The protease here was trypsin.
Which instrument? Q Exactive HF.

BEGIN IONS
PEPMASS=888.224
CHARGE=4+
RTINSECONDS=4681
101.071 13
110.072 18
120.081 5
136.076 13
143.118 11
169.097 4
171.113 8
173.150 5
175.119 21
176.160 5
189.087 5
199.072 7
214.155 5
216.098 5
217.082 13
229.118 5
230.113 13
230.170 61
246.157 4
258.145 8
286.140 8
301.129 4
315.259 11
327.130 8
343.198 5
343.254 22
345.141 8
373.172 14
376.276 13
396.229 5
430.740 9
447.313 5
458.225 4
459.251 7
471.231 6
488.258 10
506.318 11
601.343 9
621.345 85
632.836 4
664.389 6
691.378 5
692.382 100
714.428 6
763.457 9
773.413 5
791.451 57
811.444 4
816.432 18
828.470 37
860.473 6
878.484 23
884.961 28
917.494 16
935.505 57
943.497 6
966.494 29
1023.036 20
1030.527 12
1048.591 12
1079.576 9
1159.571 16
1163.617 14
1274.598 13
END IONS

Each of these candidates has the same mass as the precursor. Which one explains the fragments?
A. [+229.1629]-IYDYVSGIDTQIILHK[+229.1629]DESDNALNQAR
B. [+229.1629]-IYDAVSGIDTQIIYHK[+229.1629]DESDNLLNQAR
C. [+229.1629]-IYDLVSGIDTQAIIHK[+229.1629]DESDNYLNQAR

Candidate B, [+229.1629]-IYDAVSGIDTQIIYHK[+229.1629]DESDNLLNQAR. Compare the matched b and y ions: 7 for A, 24 for B and 9 for C.

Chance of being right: 0.99
Labelled peaks:
175.119: y1
246.157: y2
488.258: y4
601.343: y5
714.428: y6
828.470: y7
943.497: y8
1030.527: y9
1159.571: y10
1274.598: y11
816.432: y12++
884.961: y13++
966.494: y14++
1023.036: y15++
1079.576: y16++
343.254: b1
506.318: b2
621.345: b3
692.382: b4
791.451: b5
878.484: b6
935.505: b7
1048.591: b8
1163.617: b9
471.231: y4-NH3
811.444: y7-NH3
860.473: b6-H2O
917.494: b7-H2O
315.259: a1
664.389: a4
763.457: a5
143.118: int(AV-CO)
171.113: int(AV)
189.087: int(DT-CO)
199.072: int(DT-H2O)
217.082: int(DT)
229.118: int(ID)
230.113: int(TQ)
258.145: int(AVS)
286.140: int(DAV)
301.129: int(YH)
327.130: int(DTQ-H2O)
343.198: int(TQI)
345.141: int(DTQ)
373.172: int(DAVS)
458.225: int(IDTQ)
773.413: int(YHK[+229.1629]D)
101.071: imm Q
110.072: imm H
136.076: imm Y
230.170: whole tag